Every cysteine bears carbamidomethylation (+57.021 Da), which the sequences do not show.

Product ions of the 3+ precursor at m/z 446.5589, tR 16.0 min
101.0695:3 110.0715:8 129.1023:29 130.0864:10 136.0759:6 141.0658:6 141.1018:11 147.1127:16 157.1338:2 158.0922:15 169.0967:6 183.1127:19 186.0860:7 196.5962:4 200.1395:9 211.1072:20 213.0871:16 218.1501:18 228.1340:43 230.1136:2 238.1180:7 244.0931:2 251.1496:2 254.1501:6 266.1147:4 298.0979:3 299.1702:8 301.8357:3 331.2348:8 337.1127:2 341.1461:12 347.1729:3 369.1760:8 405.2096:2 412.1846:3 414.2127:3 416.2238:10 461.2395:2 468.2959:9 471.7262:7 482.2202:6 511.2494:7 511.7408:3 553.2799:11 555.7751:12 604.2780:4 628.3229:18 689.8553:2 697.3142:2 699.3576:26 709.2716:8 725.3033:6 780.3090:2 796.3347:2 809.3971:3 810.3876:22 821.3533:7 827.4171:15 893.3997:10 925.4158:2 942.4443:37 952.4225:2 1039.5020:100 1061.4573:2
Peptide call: LNAPDQACHLAK
Estimated probability: 99%
Calculated mass: 1336.6558 Da
Precursor mass error: -0.7 ppm
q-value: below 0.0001
Protein: 14-3-3 domain-containing protein (SMACR_00625, A0A8S8ZRF9)
Residues: 184-195
Measured neutral mass: 1336.655 Da
Order taken from the database: L1-N2
Marked peaks: 147.1127 [y1] | 218.1501 [y2] | 331.2348 [y3] | 468.2959 [y4] | 628.3229 [y5] | 699.3576 [y6] | 827.4171 [y7] | 414.2127 [y7²⁺] | 942.4443 [y8] | 471.7262 [y8²⁺] | 1039.5020 [y9] | 347.1729 [y9³⁺] | 555.7751 [y10²⁺] | 228.1340 [b2] | 299.1702 [b3] | 511.2494 [b5] | 129.1023 [y1-H2O] | 130.0864 [y1-NH3] | 810.3876 [y7-NH3] | 925.4158 [y8-NH3] | 511.7408 [y9-NH3²⁺] | 604.2780 [y11-NH3²⁺] | 211.1072 [b2-NH3] | 200.1395 [a2] | 141.1018 [internal-AP-CO] | 158.0922 [internal-NA-CO] | 169.0967 [internal-AP] | 186.0860 [internal-NA] | 213.0871 [internal-PD] | 244.0931 [internal-DQ] | 251.1496 [internal-HL] | 298.0979 [internal-CH] | 341.1461 [internal-PDQ] | 412.1846 [internal-APDQ] | 482.2202 [internal-ACHL] | 709.2716 [internal-PDQACH] | 101.0695 [Imm-Q] | 110.0715 [Imm-H]

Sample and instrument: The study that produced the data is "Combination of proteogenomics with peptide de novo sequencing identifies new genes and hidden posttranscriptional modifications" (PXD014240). Taxonomy: Sordaria macrospora. Recorded for this sample: strain: R19027 (wild type); genotype: wild type; genome: PRJNA391581; material: mycelium; time: 7 days; medium: BMM liquid medium; method: trypsin digestion, pH 8. Enzyme: trypsin.